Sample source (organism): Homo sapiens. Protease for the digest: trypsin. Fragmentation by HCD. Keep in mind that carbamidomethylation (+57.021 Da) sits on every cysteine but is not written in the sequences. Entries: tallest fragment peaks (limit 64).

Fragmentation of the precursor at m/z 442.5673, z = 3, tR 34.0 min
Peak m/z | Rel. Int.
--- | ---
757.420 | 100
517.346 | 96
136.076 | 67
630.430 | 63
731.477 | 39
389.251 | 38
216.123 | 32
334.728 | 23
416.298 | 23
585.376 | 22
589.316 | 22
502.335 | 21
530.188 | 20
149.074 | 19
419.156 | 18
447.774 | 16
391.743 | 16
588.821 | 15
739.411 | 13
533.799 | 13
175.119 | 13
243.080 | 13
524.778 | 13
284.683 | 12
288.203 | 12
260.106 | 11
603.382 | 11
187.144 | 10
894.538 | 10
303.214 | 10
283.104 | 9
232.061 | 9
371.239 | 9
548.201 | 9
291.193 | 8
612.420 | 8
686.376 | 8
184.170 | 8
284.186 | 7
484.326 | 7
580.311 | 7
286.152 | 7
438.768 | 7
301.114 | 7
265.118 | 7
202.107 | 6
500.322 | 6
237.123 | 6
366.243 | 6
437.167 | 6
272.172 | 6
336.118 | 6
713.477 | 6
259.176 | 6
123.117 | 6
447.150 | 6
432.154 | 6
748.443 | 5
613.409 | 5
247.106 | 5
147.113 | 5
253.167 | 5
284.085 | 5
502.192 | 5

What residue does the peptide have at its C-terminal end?
That is lysine (K).

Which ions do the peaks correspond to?
147.113 -> y1, 303.214 -> y2, 416.298 -> y3, 517.346 -> y4, 259.176 -> y4(2+), 630.430 -> y5, 731.477 -> y6, 366.243 -> y6(2+), 894.538 -> y7, 447.774 -> y7(2+), 533.799 -> y9(2+), 260.106 -> b2, 432.154 -> b4, 500.322 -> y4-NH3, 612.420 -> y5-H2O, 613.409 -> y5-NH3, 438.768 -> y7-H2O(2+), 588.821 -> y10-H2O(2+), 589.316 -> y10-NH3(2+), 243.080 -> b2-NH3, 237.123 -> int YT-CO, 247.106 -> int YT-H2O, 265.118 -> int YT, 301.114 -> int QGD, 336.118 -> int GDY, 371.239 -> int TLR, 437.167 -> int GDYT, 484.326 -> int LTLR, 136.076 -> Y immonium

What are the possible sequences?
- MQGDYTLTLRK (high)

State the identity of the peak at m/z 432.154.
m/z 432.154 corresponds to b4, i.e. the first 4 residues (MQGD), charge 1+.